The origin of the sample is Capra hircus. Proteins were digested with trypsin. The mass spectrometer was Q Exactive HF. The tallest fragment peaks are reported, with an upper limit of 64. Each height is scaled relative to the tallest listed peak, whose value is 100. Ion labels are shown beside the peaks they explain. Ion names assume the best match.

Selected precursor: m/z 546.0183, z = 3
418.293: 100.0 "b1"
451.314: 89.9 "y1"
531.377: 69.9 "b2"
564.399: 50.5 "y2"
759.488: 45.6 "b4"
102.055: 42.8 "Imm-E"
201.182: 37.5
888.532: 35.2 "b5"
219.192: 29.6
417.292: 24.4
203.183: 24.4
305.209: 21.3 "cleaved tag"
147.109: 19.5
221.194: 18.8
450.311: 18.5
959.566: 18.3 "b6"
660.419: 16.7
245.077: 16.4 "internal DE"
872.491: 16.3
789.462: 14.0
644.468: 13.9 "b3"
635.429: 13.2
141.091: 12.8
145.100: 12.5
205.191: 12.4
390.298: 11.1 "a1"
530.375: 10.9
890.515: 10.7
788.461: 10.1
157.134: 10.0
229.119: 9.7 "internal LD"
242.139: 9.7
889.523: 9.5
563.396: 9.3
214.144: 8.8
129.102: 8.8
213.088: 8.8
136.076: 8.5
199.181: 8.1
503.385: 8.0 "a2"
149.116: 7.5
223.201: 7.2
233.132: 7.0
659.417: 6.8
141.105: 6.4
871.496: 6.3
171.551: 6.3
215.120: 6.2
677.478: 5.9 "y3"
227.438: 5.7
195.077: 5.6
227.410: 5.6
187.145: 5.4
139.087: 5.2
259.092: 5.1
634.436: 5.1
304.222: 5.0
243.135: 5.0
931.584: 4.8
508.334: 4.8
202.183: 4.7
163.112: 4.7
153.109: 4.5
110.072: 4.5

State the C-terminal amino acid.
Lysine (K)

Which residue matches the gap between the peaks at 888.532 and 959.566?
It works out to 71.034, which fits alanine (A) (residue mass 71.037).

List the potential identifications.
* (itraq8)-LLLDEAILK(itraq8), confident

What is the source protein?
Serine--tRNA ligase, cytoplasmic (A0A8C2RD48), residues 108 to 116 (not unique: other genes encoding it, 4).

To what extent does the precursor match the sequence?
The calculated m/z comes out at 546.0217, for an error of -6.2 ppm.

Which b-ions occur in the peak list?
b1, b2, b3, b4, b5 and b6.

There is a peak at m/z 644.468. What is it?
m/z 644.468 is labelled b3, which refers to the first 3 residues (LLL), charge 1+.